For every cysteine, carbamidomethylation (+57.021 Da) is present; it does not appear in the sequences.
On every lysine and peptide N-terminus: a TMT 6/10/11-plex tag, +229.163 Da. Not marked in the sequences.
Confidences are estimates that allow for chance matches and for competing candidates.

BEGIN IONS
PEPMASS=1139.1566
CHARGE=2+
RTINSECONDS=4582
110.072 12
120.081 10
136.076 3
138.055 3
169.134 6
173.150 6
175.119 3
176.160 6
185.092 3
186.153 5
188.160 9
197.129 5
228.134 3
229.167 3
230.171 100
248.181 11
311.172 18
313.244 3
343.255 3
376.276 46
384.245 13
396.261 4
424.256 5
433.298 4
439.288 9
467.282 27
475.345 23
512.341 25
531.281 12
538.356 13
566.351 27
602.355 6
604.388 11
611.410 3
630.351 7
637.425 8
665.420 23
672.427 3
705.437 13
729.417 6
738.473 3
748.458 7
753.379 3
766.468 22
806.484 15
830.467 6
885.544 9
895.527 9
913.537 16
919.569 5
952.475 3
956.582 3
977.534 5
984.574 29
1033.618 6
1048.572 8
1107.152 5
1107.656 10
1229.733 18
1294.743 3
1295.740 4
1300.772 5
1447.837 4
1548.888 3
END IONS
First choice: PGM[Oxidation]VVTFAPVNITTEVK
Estimated confidence: medium
Close rivals: P[Oxidation]GMVVTFAPVNITTEVK, very low
Positional isomers that this scan does not fully resolve.
Organism: Mus musculus
Measured neutral mass: 2276.299 Da
Peak identities (top candidate):
cleaved tag	230.171
y1	376.276
b8-CH4SO	984.574
b4-CH4SO	566.351
b3-CH4SO	467.282
y2	475.345
b5-CH4SO	665.420
b6-CH4SO	766.468
y9	1229.733
internal-PVN	311.172
b7-CH4SO	913.537
y5	806.484
b2	384.245
y4	705.437
b3	531.281
y3	604.388
imm(F)	120.081
precursor-CH4SO++ M+1	1107.656
b8	1048.572
b4	630.351
a4	602.355
b5	729.417
b6	830.467
y7	1033.618
precursor-CH4SO++	1107.152
b7	977.534
internal-PVNI	424.256
y6	919.569
y10	1300.772
y11	1447.837
b11-CH4SO M+1	1295.740
b11-CH4SO	1294.743
y12	1548.888

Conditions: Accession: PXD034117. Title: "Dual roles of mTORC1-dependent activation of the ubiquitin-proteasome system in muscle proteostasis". Source organism: Mus musculus. Recorded for this sample: material: skeletal muscle. Protein digestion was performed with trypsin. Acquisition instrument: Q Exactive HF.